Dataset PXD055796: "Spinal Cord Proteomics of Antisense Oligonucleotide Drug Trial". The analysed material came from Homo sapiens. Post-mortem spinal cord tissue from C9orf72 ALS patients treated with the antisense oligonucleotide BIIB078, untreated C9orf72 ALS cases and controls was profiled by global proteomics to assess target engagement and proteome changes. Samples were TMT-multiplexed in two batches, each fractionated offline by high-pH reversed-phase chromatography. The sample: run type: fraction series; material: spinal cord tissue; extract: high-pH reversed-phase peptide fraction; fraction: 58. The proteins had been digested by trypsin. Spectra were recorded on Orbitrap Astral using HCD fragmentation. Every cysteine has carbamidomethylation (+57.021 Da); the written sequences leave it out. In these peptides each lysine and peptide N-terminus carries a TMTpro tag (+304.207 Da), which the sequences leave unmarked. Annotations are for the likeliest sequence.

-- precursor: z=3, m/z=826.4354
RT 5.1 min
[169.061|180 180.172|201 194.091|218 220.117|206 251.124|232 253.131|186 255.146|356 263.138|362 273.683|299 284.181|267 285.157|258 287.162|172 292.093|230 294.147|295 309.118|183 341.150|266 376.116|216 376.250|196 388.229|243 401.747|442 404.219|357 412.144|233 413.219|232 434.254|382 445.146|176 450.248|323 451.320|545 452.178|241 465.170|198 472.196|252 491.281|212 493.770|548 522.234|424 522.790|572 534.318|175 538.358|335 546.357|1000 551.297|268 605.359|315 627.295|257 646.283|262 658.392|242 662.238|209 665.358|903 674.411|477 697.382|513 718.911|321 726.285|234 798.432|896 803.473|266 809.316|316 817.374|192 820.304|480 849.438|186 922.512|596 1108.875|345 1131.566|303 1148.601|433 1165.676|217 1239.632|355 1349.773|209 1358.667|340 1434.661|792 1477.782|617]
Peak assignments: [(451.320, "y1 +K"), (697.382, "y3 +DM"), (413.219, "y4²⁺ +Q"), (922.512, "y5 +P"), (1148.601, "y7 +PE"), (376.250, "b1 +A"), (546.357, "b3 +VA"), (674.411, "b4 +Q"), (404.219, "y4-H2O²⁺"), (1131.566, "y7-NH3")]
Putative peptide: AVAQQNQGEVPEPQDMK
Assignment confidence: 0.99
Could also be: nothing close
Modifications: only the fixed ones | Molecular formula: C93[13C]14H175N25[15N]4O35S | Share of listed intensity explained: 21% | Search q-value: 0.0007 | Protein: Cytoplasmic dynein 1 heavy chain 1 (DYNC1H1, Q14204) | Protein positions: 490-506